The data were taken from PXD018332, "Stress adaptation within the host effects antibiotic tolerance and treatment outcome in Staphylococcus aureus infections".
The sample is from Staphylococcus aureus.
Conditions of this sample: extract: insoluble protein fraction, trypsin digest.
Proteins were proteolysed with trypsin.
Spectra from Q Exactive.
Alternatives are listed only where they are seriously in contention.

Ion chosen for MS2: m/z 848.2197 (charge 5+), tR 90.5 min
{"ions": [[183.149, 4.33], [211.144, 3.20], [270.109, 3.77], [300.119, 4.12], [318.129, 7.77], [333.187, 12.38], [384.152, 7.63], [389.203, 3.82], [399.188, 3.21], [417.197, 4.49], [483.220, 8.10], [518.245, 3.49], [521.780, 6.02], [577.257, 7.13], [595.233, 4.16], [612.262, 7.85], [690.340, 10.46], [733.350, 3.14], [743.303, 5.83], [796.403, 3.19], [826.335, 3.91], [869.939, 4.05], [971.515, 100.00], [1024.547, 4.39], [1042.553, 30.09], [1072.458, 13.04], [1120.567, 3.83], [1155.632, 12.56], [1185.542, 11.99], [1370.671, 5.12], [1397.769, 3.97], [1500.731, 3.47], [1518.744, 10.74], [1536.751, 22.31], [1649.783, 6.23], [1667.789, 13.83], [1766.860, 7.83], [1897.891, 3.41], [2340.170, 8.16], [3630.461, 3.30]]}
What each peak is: y3+ = 333.187; y5+ = 577.257; y6+ = 690.340; y9+ = 971.515; y10+ = 1042.553; y10++ = 521.780; y11+ = 1155.632; y13+ = 1397.769; y22+ = 2340.170; b3+ = 318.129; b4+ = 417.197; b5+ = 518.245; b15+ = 1536.751; b16+ = 1667.789; b17+ = 1766.860; b18+ = 1897.891; y10-H2O+ = 1024.547; b3-H2O+ = 300.119; b4-H2O+ = 399.188; b15-H2O+ = 1518.744; b16-H2O+ = 1649.783; a4+ = 389.203; internal LP-CO = 183.149; internal LP = 211.144; internal PGD = 270.109; internal PGDN = 384.152; internal PGDNV = 483.220; internal PGDNVE = 612.262
What it could be:
1. TTDVTGVVHLPEGTEMVMPGDNVEMTVELIAPIAIEDGTR (strong)
Mods: none
Calculated monoisotopic mass: 4236.0640 Da
Precursor mass error: -0.4 ppm
Intensity explained: 83%
Protein's organism: Staphylococcus aureus
Observed mass: 4236.062 Da
Residues the ladder does not order: T1-D3, G6-E15, P19-V27, E28-L29, P32-A34, E36-D37, G38-R40